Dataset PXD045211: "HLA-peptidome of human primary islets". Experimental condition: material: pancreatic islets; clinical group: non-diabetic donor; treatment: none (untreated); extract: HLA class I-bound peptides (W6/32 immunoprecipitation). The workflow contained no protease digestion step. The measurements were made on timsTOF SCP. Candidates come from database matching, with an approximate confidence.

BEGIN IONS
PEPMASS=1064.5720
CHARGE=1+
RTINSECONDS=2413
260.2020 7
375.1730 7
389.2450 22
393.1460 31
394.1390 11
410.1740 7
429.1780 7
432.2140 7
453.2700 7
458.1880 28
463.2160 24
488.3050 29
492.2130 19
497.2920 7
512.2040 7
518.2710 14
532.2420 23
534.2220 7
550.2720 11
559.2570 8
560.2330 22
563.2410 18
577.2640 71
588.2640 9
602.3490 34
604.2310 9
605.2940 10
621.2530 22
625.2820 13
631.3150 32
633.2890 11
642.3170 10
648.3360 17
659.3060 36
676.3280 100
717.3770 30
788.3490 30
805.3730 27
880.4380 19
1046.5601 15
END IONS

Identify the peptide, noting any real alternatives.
{"ALYDNVEKL": "99%"}

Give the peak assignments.
  260.2020 y2
  389.2450 y3
  393.1460 internal YDN
  458.1880 internal DNVE
  463.2160 b4
  488.3050 y4
  492.2130 internal YDNV
  559.2570 b5-H2O
  560.2330 b5-NH3
  577.2640 b5
  602.3490 y5
  648.3360 a6
  659.3060 b6-NH3
  676.3280 b6
  717.3770 y6
  788.3490 b7-NH3
  805.3730 b7
  880.4380 y7
  1046.5601 prec-H2O

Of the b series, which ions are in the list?
b4, b5, b6 and b7.

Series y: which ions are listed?
y2, y3, y4, y5, y6 and y7.

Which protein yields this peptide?
Asparagine synthetase [glutamine-hydrolyzing] (ASNS, P08243), residues 214 to 222.